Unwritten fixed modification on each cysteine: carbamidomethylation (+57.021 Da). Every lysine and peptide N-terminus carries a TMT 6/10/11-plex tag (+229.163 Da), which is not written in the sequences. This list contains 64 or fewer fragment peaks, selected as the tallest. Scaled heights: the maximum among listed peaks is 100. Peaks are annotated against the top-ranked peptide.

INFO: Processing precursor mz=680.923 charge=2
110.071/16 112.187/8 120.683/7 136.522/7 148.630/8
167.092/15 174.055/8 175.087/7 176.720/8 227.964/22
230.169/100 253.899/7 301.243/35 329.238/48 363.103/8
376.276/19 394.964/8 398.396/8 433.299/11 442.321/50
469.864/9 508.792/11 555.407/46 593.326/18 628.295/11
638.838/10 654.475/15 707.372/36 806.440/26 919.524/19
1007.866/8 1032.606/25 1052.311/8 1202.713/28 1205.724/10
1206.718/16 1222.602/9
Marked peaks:
- 376.276: y1 +K
- 433.299: y2 +G
- 593.326: y3 +C
- 707.372: y4 +N
- 806.440: y5 +V
- 919.524: y6 +I
- 1032.606: y7 +L
- 329.238: b1 +V
- 442.321: b2 +L
- 555.407: b3 +I
- 654.475: b4 +V
- 301.243: a1
- 230.169: whole tag
Assignment: VLIVNCGK, probability 99%
Chemical formula: C55[13C]8H111N13[15N]2O15S; Calculated mass: 1359.8314 Da; Intensity explained: 64%; Bonds covered: 7 of 7; Measured neutral mass: 1359.831 Da; Order not shown by the fragments: none

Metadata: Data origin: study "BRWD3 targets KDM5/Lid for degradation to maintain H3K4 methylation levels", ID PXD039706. Derived from Drosophila melanogaster. The sample: material: embryos; time: 18-24 h after egg laying; extract: anti-HA immunoprecipitation; mixed conditions: BRWD3-HA IP and Oregon-R control IP, 3 replicates each. Protease used: trypsin. Spectra were recorded on Orbitrap Fusion using HCD fragmentation.